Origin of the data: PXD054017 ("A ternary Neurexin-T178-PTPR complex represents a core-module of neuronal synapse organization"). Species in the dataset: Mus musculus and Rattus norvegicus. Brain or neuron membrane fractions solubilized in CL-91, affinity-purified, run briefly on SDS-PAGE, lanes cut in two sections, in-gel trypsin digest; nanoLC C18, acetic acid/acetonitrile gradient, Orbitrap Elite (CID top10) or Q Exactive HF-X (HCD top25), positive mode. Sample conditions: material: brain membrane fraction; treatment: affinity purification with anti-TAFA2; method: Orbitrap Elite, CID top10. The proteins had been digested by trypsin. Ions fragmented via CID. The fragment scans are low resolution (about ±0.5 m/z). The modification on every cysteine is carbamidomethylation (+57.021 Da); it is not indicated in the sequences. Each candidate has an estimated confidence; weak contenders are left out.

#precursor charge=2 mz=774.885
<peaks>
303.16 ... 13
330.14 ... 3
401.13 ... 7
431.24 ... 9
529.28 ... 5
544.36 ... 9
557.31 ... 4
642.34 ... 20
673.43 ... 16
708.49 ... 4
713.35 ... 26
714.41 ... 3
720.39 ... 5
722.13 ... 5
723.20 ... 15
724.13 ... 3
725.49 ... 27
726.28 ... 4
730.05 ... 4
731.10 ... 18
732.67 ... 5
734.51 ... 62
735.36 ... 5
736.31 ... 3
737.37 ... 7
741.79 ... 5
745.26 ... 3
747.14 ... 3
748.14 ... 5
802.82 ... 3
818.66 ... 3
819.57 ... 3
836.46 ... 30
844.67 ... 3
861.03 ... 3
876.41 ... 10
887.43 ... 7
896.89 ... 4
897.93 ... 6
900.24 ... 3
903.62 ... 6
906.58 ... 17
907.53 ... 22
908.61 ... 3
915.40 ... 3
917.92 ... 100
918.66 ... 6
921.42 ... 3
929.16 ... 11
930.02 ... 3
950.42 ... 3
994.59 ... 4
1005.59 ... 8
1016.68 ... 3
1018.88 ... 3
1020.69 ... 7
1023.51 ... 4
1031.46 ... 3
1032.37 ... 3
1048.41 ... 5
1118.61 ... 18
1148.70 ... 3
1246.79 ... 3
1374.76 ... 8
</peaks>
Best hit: (+27.99)-TAEAQLAYELQGAR [90%]
Backbone bonds with an ion: 10 of 13 | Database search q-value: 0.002 | Observed mass: 1547.755 Da
Ion assignments: y3 at 303.16 | b3 at 330.14 | b4 at 401.13 | y4 at 431.24 | b5 at 529.28 | y5 at 544.36 | b6 at 642.34 | y6 at 673.43 | b7 at 713.35 | b7 isotope at 714.41 | y7 at 836.46 | b8 at 876.41 | y8 at 907.53 | y8 isotope at 908.61 | b9 at 1005.59 | y9 at 1020.69 | b10 at 1118.61 | y10 at 1148.70 | b13 at 1374.76